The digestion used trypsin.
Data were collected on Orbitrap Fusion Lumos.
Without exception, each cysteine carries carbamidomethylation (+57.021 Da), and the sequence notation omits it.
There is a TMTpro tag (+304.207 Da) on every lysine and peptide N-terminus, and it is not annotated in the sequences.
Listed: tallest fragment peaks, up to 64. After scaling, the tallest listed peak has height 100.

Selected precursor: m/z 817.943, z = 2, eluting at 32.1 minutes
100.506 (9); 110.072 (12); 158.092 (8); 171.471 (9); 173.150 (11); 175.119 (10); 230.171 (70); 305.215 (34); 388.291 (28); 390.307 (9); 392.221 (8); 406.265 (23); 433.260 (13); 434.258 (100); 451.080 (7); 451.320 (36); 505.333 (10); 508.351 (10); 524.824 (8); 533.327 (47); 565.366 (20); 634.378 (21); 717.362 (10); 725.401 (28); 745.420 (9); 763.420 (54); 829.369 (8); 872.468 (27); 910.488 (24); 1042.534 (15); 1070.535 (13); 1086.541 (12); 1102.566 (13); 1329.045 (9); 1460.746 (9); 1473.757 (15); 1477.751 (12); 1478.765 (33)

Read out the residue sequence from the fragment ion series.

The precursor at m/z 817.943 with charge 2+ has a neutral mass of 1633.871 Da.

The y ladder begins at 19.018 (water plus a proton) and is read from the C-terminus:
y1 451.320: +432.302 = K(+304.21)
y2 565.366: +114.046 = N
y3 725.401: +160.035 = C(+57.02)
y4 872.468: +147.067 = F
y6 1102.566: +230.098 = a gap that may be E + T, or M + V (this step gives no order)
Taking the last y ion from MH+ leaves 532.31 = a gap that may be D + L/I, or E + V, or M + P, or N + N, after taking off the terminal +304.21 (this step gives no order)

b series, reading in from the N-terminus, initial value a proton (1.007):
b1 434.258: +433.251 = E with the terminal +304.21
b2 533.327: +99.069 = V
b3 634.378: +101.051 = T
b4 763.420: +129.042 = E
b5 910.488: +147.068 = F
b6 1070.535: +160.047 = C(+57.02)
Remainder from the last b ion to MH+ minus water: 546.33 = a gap that may be K(+304.21) + N (this step gives no order)

The assignment is EVTEFCNK, and calculation gives its mass as 1633.863 Da.

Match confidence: very high
Fragment assignments: 305.215 is intact tag, 406.265 is a1, 434.258 is b1, 451.320 is y1, 505.333 is a2, 533.327 is b2, 565.366 is y2, 634.378 is b3, 725.401 is y3, 745.420 is b4-H2O, 763.420 is b4, 872.468 is y4, 910.488 is b5, 1070.535 is b6, 1102.566 is y6